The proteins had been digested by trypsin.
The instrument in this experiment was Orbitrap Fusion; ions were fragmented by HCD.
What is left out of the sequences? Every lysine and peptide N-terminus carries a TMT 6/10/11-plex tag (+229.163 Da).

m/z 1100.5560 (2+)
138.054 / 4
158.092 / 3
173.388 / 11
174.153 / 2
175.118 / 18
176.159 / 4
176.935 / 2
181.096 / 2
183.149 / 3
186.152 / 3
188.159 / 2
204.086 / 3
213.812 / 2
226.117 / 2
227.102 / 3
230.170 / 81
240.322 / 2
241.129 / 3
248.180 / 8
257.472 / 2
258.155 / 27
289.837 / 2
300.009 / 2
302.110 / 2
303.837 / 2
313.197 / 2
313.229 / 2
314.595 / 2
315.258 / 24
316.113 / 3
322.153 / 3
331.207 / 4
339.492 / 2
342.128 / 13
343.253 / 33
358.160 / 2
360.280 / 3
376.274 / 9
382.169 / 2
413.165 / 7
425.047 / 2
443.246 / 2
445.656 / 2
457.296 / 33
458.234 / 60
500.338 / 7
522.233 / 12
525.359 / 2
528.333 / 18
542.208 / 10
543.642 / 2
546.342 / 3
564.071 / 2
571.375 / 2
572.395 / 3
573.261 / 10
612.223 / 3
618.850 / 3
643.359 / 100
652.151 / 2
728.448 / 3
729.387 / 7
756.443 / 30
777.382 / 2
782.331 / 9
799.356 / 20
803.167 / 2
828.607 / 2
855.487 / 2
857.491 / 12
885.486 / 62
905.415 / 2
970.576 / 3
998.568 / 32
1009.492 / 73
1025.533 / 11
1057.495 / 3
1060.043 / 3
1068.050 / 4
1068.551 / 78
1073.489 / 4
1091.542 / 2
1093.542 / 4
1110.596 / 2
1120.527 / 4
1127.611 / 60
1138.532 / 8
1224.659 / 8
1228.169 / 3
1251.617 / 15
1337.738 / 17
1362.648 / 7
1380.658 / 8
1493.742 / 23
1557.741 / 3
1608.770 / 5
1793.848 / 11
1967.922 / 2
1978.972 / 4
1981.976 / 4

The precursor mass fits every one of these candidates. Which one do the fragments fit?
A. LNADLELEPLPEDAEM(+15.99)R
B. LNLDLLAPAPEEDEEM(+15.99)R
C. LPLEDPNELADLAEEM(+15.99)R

Pick A, LNADLELEPLPEDAEM(+15.99)R.

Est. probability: 0.99
Peaks accounted for: 175.118: y1; 322.153: y2; 522.233: y4; 1073.489: y9; 1557.741: y13; 343.253: b1; 457.296: b2; 528.333: b3; 643.359: b4; 756.443: b5; 885.486: b6; 998.568: b7; 1127.611: b8; 1224.659: b9; 1337.738: b10; 158.092: y1-NH3; 258.155: y2-CH4SO; 458.234: y4-CH4SO; 573.261: y5-CH4SO; 799.356: y7-CH4SO; 1009.492: y9-CH4SO; 1138.532: y10-CH4SO; 1251.617: y11-CH4SO; 1380.658: y12-CH4SO; 1493.742: y13-CH4SO; 1608.770: y14-CH4SO; 1793.848: y16-CH4SO; 315.258: a1; 500.338: a3; 728.448: a5; 857.491: a6; 970.576: a7; 1068.551: prec-CH4SO++; 1091.542: prec-H2O++; 227.102: int EP; 316.113: int EDA; 342.128: int PED; 358.160: int DLE; 413.165: int PEDA; 542.208: int PEDAE; 230.170: tag ion